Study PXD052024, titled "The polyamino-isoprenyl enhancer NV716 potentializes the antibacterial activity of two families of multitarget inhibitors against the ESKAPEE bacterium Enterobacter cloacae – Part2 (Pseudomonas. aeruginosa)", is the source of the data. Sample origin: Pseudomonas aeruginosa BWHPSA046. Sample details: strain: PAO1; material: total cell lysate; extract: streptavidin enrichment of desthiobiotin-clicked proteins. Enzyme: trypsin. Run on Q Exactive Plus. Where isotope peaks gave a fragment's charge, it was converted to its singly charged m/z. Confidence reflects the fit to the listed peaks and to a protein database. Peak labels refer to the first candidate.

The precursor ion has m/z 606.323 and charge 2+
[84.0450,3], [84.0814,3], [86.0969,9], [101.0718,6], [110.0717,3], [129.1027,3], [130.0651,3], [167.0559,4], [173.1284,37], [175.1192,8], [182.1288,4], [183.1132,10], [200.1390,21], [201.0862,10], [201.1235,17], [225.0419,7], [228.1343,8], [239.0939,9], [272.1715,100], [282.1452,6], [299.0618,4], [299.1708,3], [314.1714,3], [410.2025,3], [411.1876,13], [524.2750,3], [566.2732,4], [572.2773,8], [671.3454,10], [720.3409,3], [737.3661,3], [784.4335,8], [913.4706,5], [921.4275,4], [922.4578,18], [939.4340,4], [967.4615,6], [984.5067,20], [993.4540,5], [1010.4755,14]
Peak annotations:
- 175.1192: y1
- 272.1715: y2
- 572.2773: y5
- 671.3454: y6
- 784.4335: y7
- 913.4706: y8
- 984.5067: y9
- 228.1343: b2
- 299.1708: b3
- 282.1452: b3-NH3
- 410.2025: b4-H2O
- 411.1876: b4-NH3
- 524.2750: b5-NH3
- 922.4578: b9-H2O
- 101.0718: a1
- 200.1390: a2
- 201.0862: AE internal
- 314.1714: AEL internal
- 84.0450: imm. E-H2O
- 86.0969: imm. L/I
Ranked matches:
#1 QVAELVNADPR	0.99
Elemental formula: C51H86N16O18; Explained intensity: 64%; Bond coverage: 7 of 10; Organism: Pseudomonas aeruginosa